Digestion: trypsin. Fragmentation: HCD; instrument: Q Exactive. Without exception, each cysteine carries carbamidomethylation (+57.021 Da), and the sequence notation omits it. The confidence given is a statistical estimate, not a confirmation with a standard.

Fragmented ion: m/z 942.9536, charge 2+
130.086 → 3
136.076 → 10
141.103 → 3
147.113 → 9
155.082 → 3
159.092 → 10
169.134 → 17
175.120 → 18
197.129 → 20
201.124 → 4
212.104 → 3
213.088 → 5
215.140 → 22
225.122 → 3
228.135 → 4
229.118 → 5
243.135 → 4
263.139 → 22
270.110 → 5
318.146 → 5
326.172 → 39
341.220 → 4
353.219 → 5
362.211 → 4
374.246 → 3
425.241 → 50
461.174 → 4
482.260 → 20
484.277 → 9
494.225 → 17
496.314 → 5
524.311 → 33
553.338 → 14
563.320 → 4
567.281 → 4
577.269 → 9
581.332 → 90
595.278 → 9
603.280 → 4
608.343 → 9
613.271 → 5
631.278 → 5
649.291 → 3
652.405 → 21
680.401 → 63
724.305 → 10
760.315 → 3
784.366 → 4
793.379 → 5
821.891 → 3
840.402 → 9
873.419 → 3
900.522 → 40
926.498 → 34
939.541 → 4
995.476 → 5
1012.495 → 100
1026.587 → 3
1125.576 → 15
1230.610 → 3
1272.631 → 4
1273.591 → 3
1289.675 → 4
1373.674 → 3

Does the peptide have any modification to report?
Yes, the following: oxidation on M7.

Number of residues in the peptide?
It contains 16 residues.

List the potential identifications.
1) EIGPDTM[Oxidation]IPCFSFNLK (confidence 0.99)

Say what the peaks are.
y1-NH3	130.09
y1	147.11
a2	215.14
b2-H2O	225.12
b2	243.14
int(GPD)	270.11
y3	374.25
int(PDTM[Oxidation])	461.17
b5-H2O	494.23
b6-H2O	595.28
y5	608.34
b6	613.27
b7	760.32
y13-H2O²⁺	784.37
y13²⁺	793.38
y14²⁺	821.89
b8	873.42
y8-NH3	995.48
y8	1012.50
y9	1125.58
y10	1272.63
y11	1373.67

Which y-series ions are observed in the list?
y1, y3, y5, y8, y9, y10, y11, y13 and y14.

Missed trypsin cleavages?
No missed sites.